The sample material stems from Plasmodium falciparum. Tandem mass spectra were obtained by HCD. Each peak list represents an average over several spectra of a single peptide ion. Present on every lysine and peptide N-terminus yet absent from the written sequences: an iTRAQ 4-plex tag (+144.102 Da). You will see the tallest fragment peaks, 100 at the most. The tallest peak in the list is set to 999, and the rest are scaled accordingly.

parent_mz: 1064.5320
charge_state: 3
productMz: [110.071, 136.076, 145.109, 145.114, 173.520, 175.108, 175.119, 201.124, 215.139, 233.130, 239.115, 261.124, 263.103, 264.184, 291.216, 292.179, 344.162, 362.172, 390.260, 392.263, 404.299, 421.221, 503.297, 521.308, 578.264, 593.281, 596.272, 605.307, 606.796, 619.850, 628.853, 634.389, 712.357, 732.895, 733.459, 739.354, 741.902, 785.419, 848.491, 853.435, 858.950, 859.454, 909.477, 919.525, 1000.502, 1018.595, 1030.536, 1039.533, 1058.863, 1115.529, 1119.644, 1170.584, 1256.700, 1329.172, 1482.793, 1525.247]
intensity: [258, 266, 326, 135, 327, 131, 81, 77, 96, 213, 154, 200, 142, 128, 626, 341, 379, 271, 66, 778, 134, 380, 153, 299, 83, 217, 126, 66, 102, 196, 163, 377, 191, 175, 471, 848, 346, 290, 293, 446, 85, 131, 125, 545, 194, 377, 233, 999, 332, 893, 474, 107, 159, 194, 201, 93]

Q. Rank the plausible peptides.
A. FENGFIFDPYTFSPEHTVADVLETK - 99%

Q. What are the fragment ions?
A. y1 = 291.216, y2 = 392.263, y3 = 521.308, y4 = 634.389, y5 = 733.459, y6 = 848.491, y7 = 919.525, y8 = 1018.595, y9 = 1119.644, y10 = 1256.700, y10(2+) = 628.853, y12 = 1482.793, y12(2+) = 741.902, y13(2+) = 785.419, y14(2+) = 858.950, y15(2+) = 909.477, y17(2+) = 1039.533, y19(2+) = 1170.584, y22(2+) = 1329.172, b1 = 292.179, b2 = 421.221, b5 = 739.354, y3-H2O = 503.297, y10-H2O(2+) = 619.850, y12-H2O(2+) = 732.895, y17-H2O(2+) = 1030.536, a1 = 264.184, p-NH3(3+) = 1058.863, int. TV = 201.124, int. PY-CO = 233.130, int. HT = 239.115, int. PY = 261.124, int. FD = 263.103, int. PYT-H2O = 344.162, int. PYT = 362.172, int. PYTFS = 596.272, imm. H = 110.071, imm. Y = 136.076, whole tag = 145.109, y14(2+)+i = 859.454